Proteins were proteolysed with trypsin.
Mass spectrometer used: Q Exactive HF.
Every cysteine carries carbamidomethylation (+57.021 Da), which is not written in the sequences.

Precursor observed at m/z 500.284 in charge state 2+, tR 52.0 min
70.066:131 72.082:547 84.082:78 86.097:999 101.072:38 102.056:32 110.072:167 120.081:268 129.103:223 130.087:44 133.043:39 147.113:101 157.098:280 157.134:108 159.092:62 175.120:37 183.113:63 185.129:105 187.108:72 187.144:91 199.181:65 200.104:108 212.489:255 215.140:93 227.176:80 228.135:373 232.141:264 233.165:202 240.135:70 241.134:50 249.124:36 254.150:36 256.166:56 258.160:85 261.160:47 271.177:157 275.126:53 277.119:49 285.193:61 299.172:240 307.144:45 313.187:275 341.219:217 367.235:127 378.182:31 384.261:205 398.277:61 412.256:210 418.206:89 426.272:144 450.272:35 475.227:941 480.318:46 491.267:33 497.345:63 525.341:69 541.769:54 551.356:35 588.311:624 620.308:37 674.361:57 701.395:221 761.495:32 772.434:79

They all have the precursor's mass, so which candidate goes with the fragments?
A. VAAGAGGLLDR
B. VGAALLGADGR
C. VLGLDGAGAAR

VGAALLGADGR (B). Ion types: b and y; matched: 3 for A, 12 for B and 1 for C.

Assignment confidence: almost certain
Annotated peaks: 72.08 (V immonium), 86.10 (L/I immonium), 129.10 (a2), 157.10 (b2), 157.13 (int. AL-CO), 175.12 (y1), 185.13 (int. AL), 199.18 (int. LL-CO), 200.10 (int. GAA), 227.18 (int. LL), 228.14 (b3), 232.14 (y2), 256.17 (int. AAL), 271.18 (a4), 299.17 (b4), 313.19 (int. GAAL), 384.26 (a5), 412.26 (b5), 418.21 (y4), 475.23 (y5), 497.35 (a6), 525.34 (b6), 588.31 (y6), 701.40 (y7), 772.43 (y8)